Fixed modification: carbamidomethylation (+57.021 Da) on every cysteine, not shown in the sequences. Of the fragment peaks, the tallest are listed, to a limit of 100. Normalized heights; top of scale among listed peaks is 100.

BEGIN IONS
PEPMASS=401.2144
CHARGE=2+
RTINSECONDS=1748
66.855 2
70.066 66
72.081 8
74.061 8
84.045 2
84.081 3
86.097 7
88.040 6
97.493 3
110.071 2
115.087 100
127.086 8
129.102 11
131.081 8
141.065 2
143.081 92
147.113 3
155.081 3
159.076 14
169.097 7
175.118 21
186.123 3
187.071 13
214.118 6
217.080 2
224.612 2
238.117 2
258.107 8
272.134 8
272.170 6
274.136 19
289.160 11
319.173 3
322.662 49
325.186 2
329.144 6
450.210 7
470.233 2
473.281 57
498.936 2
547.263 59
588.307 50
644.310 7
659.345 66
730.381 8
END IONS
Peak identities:
86.097 → imm L/I
88.040 → imm D
115.087 → a2+
143.081 → b2+
159.076 → int(AD-CO)
175.118 → y1+
186.123 → a3+
187.071 → int(AD)
214.118 → b3+
258.107 → int(AAD)
272.134 → y2-NH3+
289.160 → y2+
329.144 → b4+
473.281 → y4+
588.307 → y5+
659.345 → y6+
730.381 → y7+
Ranking:
1) AAADALNR	0.99
Molecular formula: C32H56N12O12 | Precursor mass error: +0.2 ppm | Explained intensity: 62% | Cleavages seen: 6 of 7 | Observed mass: 800.414 Da | Stretches of unproven order: A5-L6

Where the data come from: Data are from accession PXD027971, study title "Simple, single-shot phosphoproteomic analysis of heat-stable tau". The study covers Macaca mulatta and Rattus norvegicus. Recorded for this sample: material: dorsolateral prefrontal cortex; time: 7 years of age; age group: young; extract: heat-stable fraction, total lysate (unenriched). The digesting enzyme was trypsin. The experiment used Q Exactive as its mass spectrometer.